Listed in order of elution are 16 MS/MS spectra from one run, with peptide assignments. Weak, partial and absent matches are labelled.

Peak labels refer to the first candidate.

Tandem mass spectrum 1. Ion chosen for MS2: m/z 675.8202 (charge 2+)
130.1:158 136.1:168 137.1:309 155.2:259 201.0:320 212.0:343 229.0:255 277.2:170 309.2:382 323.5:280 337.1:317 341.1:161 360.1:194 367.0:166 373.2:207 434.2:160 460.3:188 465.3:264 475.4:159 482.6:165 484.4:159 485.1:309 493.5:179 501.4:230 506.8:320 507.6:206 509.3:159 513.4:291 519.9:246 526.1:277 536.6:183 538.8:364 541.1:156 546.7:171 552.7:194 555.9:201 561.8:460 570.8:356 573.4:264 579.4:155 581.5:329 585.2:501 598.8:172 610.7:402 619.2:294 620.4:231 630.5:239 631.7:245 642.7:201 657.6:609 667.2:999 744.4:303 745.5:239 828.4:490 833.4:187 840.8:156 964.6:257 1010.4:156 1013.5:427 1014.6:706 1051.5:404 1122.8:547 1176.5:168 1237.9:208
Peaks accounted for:
- y1, 155.2
- y2, 212.0
- y3, 341.1
- y5, 585.2
- y7, 828.4
- y8, 964.6
- y8++, 482.6
- y9, 1051.5
- y9++, 526.1
- y10, 1122.8
- y10++, 561.8
- b2, 229.0
- b9, 1010.4
- b11++, 598.8
- y1-H2O, 137.1
- a2, 201.0
- b6-H2O or y11++, 619.2
- precursor-H2O++, 667.2
Top candidate: IDASK[Label:13C(6)15N(2)]NEEDEGK[Label:13C(6)15N(2)] [almost certain]
Error: -1.7 ppm | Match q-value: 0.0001 | Order taken from the database: I1-D2, N6-E7, E8-D9

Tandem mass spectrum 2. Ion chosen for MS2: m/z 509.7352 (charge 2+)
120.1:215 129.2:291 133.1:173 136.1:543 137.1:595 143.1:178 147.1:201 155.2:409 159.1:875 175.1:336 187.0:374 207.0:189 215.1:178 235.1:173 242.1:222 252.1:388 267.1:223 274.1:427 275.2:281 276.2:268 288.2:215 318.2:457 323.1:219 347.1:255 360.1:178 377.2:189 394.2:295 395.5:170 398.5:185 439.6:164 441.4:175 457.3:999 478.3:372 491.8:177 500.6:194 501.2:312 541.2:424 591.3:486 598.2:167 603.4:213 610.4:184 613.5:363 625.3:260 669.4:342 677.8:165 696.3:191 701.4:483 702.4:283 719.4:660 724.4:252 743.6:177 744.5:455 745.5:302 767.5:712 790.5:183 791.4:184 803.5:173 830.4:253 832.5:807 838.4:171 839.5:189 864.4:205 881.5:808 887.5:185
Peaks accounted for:
- y1, 155.2
- y2, 318.2
- y3, 478.3
- y4, 625.3
- y5, 696.3
- y6, 767.5
- y7, 881.5
- y7++, 441.4
- b2, 252.1
- b3, 323.1
- b4, 394.2
- b5, 541.2
- b6, 701.4
- b7, 864.4
- y1-H2O, 137.1
- b2-NH3, 235.1
- b4-NH3, 377.2
- precursor-H2O++, 501.2
- imm(F), 120.1
- imm(Y), 136.1
- b6 isotope, 702.4
Top candidate: HNAAFC[Carbamidomethyl]YK[Label:13C(6)15N(2)] [almost certain]
Error: -2.3 ppm | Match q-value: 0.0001 | Order taken from the database: none

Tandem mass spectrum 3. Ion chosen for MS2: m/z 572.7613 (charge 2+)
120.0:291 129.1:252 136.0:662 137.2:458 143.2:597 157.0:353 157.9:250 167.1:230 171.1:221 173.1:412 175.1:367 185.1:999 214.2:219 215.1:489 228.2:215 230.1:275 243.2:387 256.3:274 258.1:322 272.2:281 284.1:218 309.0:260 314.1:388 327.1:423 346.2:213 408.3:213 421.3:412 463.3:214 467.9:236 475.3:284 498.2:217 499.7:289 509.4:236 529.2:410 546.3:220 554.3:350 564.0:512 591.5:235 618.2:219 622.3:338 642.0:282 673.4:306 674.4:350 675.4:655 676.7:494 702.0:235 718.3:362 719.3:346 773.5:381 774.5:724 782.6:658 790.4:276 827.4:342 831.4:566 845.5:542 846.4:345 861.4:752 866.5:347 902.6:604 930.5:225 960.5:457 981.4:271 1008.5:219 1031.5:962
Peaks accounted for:
- y1, 185.1
- y5, 718.3
- y6, 831.4
- y7, 902.6
- y8, 1031.5
- b2, 243.2
- b8, 960.5
- y1-H2O, 167.1
- a2, 215.1
- y2 or b3, 314.1
- precursor-H2O++, 564.0
Top candidate: IEALC[Carbamidomethyl]DEER[Label:13C(6)15N(4)] [almost certain]
Error: -2.2 ppm | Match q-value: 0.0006 | Order taken from the database: C5-E8

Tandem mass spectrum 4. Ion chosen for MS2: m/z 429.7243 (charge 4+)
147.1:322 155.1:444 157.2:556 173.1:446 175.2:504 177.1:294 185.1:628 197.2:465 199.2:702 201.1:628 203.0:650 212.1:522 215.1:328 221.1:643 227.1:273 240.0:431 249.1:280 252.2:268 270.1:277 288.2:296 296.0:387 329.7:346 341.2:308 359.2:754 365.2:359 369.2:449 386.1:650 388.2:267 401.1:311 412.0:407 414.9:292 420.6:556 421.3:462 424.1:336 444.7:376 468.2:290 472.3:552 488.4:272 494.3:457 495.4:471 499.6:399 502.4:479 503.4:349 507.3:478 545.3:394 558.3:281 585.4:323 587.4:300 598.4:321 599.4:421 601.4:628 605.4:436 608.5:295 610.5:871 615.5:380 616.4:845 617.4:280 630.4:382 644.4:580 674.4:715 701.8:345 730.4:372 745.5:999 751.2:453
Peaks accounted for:
- y1, 155.1
- y2, 212.1
- y5, 507.3
- y7, 751.2
- y10++, 558.3
- y12++, 644.4
- y13++, 701.8
- y14++, 745.5
- b2, 227.1
- b6, 601.4
- b11++, 605.4
- a2, 199.2
Top candidate: LLSDATVEK[Label:13C(6)15N(2)]DESHAGK[Label:13C(6)15N(2)] [almost certain]
Error: -1.6 ppm | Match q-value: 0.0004 | Order taken from the database: A5-T6, V7-K9, D10-E11, S12-A14

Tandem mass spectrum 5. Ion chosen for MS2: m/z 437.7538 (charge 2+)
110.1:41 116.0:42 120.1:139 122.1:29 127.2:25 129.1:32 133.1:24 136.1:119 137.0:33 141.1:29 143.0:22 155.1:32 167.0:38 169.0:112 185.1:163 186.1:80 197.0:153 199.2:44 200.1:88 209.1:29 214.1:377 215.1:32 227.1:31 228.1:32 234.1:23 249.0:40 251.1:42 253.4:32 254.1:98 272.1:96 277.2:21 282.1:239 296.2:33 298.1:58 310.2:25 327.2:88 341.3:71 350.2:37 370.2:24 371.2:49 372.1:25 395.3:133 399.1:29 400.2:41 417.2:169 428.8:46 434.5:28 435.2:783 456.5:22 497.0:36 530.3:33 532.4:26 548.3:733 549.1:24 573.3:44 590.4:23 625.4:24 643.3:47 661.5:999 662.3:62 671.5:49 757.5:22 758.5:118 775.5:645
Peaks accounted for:
- y1, 185.1
- y2, 272.1
- y3, 435.2
- y4, 548.3
- y5, 661.5
- y6, 775.5
- b2, 214.1
- b3, 327.2
- y2-H2O, 254.1
- y3-H2O, 417.2
- y4-H2O, 530.3
- y5-H2O, 643.3
- y6-H2O, 757.5
- y6-NH3, 758.5
- b2-NH3, 197.0
- b3-NH3, 310.2
- imm(Y), 136.1
- y5 isotope, 662.3
Top candidate: VNLLYSR[Label:13C(6)15N(4)] [almost certain]
Error: -2.0 ppm | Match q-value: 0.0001 | Order taken from the database: none

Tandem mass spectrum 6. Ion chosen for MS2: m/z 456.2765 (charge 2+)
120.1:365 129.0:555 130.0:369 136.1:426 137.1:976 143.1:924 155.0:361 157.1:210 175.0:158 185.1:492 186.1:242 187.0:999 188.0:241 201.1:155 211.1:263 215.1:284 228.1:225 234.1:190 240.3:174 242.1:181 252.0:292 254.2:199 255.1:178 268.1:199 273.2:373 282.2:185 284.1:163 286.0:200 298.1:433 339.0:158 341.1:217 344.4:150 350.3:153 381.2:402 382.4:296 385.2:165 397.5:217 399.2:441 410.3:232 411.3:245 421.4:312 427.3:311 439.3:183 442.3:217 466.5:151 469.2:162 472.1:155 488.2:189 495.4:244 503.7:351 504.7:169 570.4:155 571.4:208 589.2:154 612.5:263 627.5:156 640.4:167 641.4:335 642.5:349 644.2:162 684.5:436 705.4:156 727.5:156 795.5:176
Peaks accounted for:
- y1, 155.0
- y3, 385.2
- y4, 472.1
- y5, 571.4
- y6, 684.5
- b2, 228.1
- b3, 341.1
- y1-H2O, 137.1
- y2-H2O, 268.1
- b2-NH3, 211.1
Top candidate: VQLVSVMK[Label:13C(6)15N(2)] [highly likely]
Error: -1.8 ppm | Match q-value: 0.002 | Order taken from the database: V1-Q2, V6-M7

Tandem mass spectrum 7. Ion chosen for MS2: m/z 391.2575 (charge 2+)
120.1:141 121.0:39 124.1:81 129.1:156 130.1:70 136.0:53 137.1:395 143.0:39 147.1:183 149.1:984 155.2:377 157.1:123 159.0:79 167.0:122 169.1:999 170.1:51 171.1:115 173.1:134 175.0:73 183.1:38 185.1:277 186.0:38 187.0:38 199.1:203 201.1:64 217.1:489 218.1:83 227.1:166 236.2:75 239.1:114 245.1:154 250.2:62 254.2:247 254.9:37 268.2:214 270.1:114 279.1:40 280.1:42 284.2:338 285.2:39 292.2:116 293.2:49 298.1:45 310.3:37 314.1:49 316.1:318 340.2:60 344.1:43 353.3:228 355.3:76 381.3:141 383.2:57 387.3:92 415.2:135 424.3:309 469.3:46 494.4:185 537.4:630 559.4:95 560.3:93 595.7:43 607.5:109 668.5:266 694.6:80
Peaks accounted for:
- y1, 155.2
- y2, 254.2
- y3, 353.3
- y4, 424.3
- y5, 537.4
- y6, 668.5
- b2, 245.1
- y1-H2O, 137.1
- y2-H2O, 236.2
- b2-H2O, 227.1
- b3-H2O, 340.2
- a2, 217.1
Top candidate: LMLAVVK[Label:13C(6)15N(2)] [almost certain]
Error: -2.3 ppm | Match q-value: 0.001 | Order taken from the database: none

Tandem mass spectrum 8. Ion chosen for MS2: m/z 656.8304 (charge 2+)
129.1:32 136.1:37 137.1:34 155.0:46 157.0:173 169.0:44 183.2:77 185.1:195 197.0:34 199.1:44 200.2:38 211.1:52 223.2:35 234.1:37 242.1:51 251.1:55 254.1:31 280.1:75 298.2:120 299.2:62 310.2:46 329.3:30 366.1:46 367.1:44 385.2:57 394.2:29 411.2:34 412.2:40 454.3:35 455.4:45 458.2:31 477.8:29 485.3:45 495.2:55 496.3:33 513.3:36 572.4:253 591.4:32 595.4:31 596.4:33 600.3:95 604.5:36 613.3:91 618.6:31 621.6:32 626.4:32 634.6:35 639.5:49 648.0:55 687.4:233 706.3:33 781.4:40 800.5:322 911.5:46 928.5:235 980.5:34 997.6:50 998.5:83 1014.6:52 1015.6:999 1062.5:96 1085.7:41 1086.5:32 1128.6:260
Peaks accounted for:
- y2, 299.2
- y3, 412.2
- y4, 572.4
- y5, 687.4
- y6, 800.5
- y7, 928.5
- y8, 1015.6
- y10++, 613.3
- b3, 298.2
- b4, 385.2
- b5, 513.3
- b6, 626.4
- b9, 1014.6
- y7-NH3, 911.5
- y8-NH3, 998.5
- b5-H2O, 495.2
- a2, 157.0
- a5, 485.3
- b2 or y1, 185.1
- y9 or b10, 1128.6
- precursor-H2O++, 648.0
Top candidate: SPISQLDC[Carbamidomethyl]LNR[Label:13C(6)15N(4)] [almost certain]
Error: -1.4 ppm | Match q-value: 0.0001 | Order taken from the database: P2-I3, N10-R11

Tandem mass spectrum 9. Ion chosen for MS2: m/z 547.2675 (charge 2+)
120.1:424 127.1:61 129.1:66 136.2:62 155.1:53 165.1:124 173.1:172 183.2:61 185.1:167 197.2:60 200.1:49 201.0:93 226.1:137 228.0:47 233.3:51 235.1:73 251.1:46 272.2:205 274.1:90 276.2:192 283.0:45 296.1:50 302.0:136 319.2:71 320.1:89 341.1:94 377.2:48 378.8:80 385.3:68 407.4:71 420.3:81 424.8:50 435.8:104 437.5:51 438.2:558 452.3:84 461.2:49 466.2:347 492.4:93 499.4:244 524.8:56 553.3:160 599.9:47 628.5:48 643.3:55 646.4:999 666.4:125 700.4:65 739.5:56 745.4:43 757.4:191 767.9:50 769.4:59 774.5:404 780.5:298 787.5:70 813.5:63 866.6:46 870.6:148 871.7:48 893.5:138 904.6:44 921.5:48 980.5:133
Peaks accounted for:
- y1, 185.1
- y2, 272.2
- y3, 385.3
- y4, 499.4
- y5, 646.4
- y6, 774.5
- y7, 921.5
- b2, 173.1
- b3, 320.1
- y5-H2O, 628.5
- y6-NH3, 757.4
- y6-H2O++, 378.8
- y7-NH3, 904.6
- y7-H2O++, 452.3
- b2-H2O, 155.1
- b3-H2O, 302.0
- imm(F), 120.1
Top candidate: GDFQFNISR[Label:13C(6)15N(4)] [almost certain]
Error: -2.1 ppm | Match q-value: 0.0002 | Order taken from the database: G1-D2

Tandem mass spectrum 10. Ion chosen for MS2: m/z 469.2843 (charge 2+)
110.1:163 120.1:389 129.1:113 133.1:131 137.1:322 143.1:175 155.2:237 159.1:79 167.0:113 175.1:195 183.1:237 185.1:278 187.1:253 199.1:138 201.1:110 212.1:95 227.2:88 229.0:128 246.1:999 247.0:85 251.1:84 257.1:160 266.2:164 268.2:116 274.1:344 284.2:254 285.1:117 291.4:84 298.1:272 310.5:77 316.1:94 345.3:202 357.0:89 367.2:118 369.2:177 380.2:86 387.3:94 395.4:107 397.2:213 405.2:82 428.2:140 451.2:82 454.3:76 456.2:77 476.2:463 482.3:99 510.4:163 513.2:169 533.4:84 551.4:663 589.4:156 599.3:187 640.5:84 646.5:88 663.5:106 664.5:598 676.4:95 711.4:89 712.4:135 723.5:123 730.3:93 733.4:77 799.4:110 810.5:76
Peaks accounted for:
- y1, 155.2
- y2, 268.2
- y3, 367.2
- y4, 454.3
- y5, 551.4
- y6, 664.5
- b2, 274.1
- b3, 387.3
- y1-H2O, 137.1
- b3-H2O, 369.2
- a1, 133.1
- a2, 246.1
- a4, 456.2
Top candidate: C[Carbamidomethyl]IIPSVIK[Label:13C(6)15N(2)] [almost certain]
Error: -1.8 ppm | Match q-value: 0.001 | Order taken from the database: C1-I2

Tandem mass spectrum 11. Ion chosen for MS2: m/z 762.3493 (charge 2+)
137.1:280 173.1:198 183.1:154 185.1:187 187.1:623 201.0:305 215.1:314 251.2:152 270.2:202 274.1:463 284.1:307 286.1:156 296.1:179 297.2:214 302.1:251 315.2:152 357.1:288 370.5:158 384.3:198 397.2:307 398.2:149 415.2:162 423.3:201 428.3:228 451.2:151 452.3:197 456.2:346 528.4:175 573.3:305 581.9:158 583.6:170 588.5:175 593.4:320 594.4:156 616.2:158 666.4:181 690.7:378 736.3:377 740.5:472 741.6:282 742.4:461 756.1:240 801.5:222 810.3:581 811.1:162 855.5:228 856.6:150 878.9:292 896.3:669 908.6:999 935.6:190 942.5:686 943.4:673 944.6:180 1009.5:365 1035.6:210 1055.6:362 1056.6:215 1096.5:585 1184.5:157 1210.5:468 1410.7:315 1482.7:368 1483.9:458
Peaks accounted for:
- y2, 270.2
- y5, 573.3
- y6, 736.3
- y7, 896.3
- y8, 1009.5
- y9, 1096.5
- y10, 1210.5
- y12, 1410.7
- b2, 201.0
- b4, 428.3
- y1-H2O, 137.1
- y3-NH3, 384.3
- b2-H2O, 183.1
- b3-H2O, 296.1
- b3-NH3, 297.2
- a2, 173.1
- a3, 286.1
Top candidate: ISLNSLC[Carbamidomethyl]YGDMDK[Label:13C(6)15N(2)] [almost certain]
Error: -3.1 ppm | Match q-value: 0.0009 | Order taken from the database: G9-M11, D12-K13

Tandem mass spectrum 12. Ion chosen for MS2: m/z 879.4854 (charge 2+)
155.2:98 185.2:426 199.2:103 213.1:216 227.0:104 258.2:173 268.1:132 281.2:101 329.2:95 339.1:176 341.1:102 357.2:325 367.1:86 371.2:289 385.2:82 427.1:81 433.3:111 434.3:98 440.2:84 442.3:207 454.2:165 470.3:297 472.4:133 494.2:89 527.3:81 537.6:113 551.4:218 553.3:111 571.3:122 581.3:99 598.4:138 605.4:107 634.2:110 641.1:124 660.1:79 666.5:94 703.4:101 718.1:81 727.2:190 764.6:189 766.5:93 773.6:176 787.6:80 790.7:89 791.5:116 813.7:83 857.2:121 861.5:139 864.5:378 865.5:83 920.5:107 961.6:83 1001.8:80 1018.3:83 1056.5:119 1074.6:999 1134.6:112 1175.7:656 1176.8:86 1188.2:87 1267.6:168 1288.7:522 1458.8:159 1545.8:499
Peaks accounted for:
- y1, 155.2
- y4, 598.4
- y5, 727.2
- y6, 864.5
- y8, 1074.6
- y9, 1175.7
- y10, 1288.7
- y12, 1458.8
- y13, 1545.8
- y13++, 773.6
- b2, 213.1
- b4, 357.2
- y4-NH3, 581.3
- y8-H2O, 1056.5
- b4-H2O, 339.1
- b7-H2O, 666.5
- a2, 185.2
- a4, 329.2
- a5, 442.3
- y3 or b5, 470.3
- y6 isotope, 865.5
- y9 isotope, 1176.8
Top candidate: IVSGIITPIHEQWEK[Label:13C(6)15N(2)] [almost certain]
Error: -2.3 ppm | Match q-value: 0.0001 | Order taken from the database: I1-V2, P8-I9, Q12-E14

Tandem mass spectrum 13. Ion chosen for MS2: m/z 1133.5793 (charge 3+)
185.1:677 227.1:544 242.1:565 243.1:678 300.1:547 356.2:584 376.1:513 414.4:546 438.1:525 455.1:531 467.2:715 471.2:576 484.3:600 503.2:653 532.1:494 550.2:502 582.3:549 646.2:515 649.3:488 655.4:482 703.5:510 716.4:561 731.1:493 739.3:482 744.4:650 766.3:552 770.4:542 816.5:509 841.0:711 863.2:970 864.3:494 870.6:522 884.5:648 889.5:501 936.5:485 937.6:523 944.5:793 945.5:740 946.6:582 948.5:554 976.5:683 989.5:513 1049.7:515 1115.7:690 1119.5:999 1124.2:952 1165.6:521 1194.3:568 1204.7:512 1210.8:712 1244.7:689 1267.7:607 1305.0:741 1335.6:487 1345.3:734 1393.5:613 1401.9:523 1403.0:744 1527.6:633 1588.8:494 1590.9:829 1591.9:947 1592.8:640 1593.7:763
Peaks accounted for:
- y8, 976.5
- y19++, 1165.6
- y20++, 1194.3
- y21++, 1244.7
- y23++, 1345.3
- y24++, 1401.9
- b2, 242.1
- b4, 484.3
Top candidate: QILEILNSTGVEYETFDILEDEEVR[Label:13C(6)15N(4)]QGLK[Label:13C(6)15N(2)] [more likely than not]

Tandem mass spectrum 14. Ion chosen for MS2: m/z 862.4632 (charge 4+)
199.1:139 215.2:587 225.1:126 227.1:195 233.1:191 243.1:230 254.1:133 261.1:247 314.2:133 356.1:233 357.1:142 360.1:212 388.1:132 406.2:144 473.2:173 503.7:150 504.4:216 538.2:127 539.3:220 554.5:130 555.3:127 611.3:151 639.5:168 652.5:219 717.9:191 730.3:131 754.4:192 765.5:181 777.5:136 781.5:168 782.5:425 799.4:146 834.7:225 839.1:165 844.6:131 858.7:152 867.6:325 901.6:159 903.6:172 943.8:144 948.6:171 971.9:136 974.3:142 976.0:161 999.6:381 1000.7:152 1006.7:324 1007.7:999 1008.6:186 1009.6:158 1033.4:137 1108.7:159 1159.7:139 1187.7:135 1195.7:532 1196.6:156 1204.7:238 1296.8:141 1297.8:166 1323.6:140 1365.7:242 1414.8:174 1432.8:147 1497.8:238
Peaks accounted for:
- y2, 254.1
- y5, 539.3
- y6, 652.5
- y7, 781.5
- y9, 1007.7
- y10, 1108.7
- y11, 1195.7
- y13, 1365.7
- b2, 243.1
- b3, 406.2
- b6, 765.5
- b8, 1006.7
- b11, 1414.8
- b2-H2O, 225.1
- a2, 215.2
- y9 isotope, 1008.6
- y11 isotope, 1196.6
Top candidate: EIYPYVIQELR[Label:13C(6)15N(4)]PTLNELGISTPEELGLDK[Label:13C(6)15N(2)]V [highly likely]
Error: -3.3 ppm | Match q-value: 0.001 | Order taken from the database: E1-I2, P4-V6, I7-Q8, E9-R11, P12-L17, G18-I19, P22-E23, G26-D28, K29-V30

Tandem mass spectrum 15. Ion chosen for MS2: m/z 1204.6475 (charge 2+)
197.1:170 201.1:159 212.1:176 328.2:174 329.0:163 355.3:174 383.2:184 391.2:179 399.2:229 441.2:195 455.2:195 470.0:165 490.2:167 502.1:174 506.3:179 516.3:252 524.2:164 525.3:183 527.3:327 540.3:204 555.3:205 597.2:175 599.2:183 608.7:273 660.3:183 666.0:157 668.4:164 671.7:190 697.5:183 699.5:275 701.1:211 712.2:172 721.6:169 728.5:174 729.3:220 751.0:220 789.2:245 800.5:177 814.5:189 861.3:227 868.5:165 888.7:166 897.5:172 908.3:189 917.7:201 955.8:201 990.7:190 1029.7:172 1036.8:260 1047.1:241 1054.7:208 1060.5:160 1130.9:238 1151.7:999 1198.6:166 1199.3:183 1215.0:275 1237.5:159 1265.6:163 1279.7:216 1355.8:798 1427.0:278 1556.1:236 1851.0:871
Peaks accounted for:
- y3, 355.3
- y5, 527.3
- y7, 729.3
- y9, 955.8
- y10, 1054.7
- y11, 1151.7
- y13, 1355.8
- y14, 1427.0
- y18, 1851.0
- b3, 328.2
- b2-H2O, 197.1
- b5-H2O, 540.3
Top candidate: DVLETPVDLAGFPVLLSDTAGLR[Label:13C(6)15N(4)] [highly likely]
Error: -2.9 ppm | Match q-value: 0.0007 | Order taken from the database: D1-L3, E4-T5, P6-L9, G11-F12, S17-D18, T19-A20, G21-R23

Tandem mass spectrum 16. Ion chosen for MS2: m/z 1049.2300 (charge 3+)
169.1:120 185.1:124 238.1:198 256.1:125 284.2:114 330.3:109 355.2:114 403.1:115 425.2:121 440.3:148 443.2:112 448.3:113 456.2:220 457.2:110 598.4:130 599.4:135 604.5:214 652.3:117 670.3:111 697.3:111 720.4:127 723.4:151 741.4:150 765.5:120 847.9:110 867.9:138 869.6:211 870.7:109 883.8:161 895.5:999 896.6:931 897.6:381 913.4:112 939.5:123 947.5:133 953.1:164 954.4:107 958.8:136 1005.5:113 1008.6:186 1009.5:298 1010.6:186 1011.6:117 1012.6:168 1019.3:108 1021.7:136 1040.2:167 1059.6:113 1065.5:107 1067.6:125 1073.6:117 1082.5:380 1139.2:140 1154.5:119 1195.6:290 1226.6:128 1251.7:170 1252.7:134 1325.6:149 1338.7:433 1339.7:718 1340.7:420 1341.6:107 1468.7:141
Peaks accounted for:
- y1, 185.1
- y6, 604.5
- y7, 741.4
- y13, 1325.6
- y19+++, 670.3
- y21++, 1082.5
- y23++, 1195.6
- b4, 443.2
- b12, 1251.7
- y7-H2O, 723.4
- b4-H2O, 425.2
- b10-H2O, 1021.7
- b8 or y9, 869.6
- y22++ or b21++, 1139.2
- b12 isotope, 1252.7
Top candidate: LTLDLTVLLGVLQGQQQSLQQGAHSTGSSR[Label:13C(6)15N(4)] [highly likely]
Error: -2.7 ppm | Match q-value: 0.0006 | Order taken from the database: L1-D4, L5-V7, G10-V11, Q13-Q17, S18-A23, S25-S29

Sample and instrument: The sample under study is from Homo sapiens. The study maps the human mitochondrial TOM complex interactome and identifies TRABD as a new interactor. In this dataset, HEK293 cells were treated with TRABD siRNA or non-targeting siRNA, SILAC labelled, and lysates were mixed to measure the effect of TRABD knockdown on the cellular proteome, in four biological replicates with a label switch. Experimental condition: strain: HEK293 Flp-In T-REx; material: whole cell lysate; medium: SILAC DMEM high glucose with 10% dialyzed FBS; time: 72 h after siRNA transfection; silac mix: TRABD siRNA versus non-targeting siRNA. Proteins were digested with trypsin. Instrument = Orbitrap Ascend; fragmentation = HCD. Fragment m/z values are accurate only to about 0.5.